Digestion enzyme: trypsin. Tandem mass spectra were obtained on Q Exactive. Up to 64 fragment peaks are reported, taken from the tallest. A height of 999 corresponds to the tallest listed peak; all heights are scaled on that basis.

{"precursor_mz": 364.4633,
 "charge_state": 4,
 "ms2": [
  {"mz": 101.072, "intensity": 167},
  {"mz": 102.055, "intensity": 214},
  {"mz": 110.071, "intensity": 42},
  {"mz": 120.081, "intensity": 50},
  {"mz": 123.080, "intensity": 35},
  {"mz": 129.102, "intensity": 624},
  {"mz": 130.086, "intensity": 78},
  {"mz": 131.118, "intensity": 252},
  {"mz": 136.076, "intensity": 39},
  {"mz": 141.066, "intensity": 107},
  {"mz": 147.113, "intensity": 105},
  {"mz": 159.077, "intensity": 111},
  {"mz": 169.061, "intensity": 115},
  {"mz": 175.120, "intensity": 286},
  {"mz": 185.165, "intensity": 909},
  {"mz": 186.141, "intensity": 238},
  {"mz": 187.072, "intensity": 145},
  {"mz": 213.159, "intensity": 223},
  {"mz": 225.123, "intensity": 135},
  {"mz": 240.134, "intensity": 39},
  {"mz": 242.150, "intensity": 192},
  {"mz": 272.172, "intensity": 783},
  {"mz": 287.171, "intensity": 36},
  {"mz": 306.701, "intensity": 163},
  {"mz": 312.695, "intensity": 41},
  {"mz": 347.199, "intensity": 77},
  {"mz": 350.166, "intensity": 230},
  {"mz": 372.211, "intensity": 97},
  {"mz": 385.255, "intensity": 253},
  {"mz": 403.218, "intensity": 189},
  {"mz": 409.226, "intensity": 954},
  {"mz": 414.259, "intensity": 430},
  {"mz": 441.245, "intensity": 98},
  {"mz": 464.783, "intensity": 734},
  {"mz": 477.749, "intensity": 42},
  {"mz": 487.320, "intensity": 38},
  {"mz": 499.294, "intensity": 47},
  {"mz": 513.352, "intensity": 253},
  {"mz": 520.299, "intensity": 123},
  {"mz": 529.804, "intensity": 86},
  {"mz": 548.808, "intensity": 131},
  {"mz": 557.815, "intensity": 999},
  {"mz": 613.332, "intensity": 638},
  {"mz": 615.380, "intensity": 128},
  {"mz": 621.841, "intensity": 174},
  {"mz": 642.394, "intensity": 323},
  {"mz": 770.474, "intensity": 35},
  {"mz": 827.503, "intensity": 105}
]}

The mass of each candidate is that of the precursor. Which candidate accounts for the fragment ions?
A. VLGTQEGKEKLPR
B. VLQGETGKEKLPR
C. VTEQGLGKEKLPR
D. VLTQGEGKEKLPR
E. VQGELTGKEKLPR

The peptide is VLQGETGKEKLPR (B). The matched b and y ions number 11 for A, 13 for B, 8 for C, 11 for D and 9 for E.

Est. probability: 0.99
Peaks accounted for: {"557.815": "y10(2+)", "185.165": "a2", "272.172": "y2", "464.783": "y8(2+)", "613.332": "y11-17(2+)", "414.259": "y7(2+)", "642.394": "y5", "175.120": "y1", "385.255": "y3", "513.352": "y4", "213.159": "b2", "102.055": "E immonium", "242.150": "internal-LQ", "621.841": "y11(2+)", "101.072": "Q immonium", "187.072": "internal-GE", "548.808": "y10-18(2+)", "520.299": "y9-18(2+)", "169.061": "internal-GE-18", "159.077": "internal-TG", "141.066": "internal-TG-18", "827.503": "y7", "372.211": "y10(3+)", "312.695": "y5-18(2+)", "287.171": "internal-TGK", "770.474": "y6"}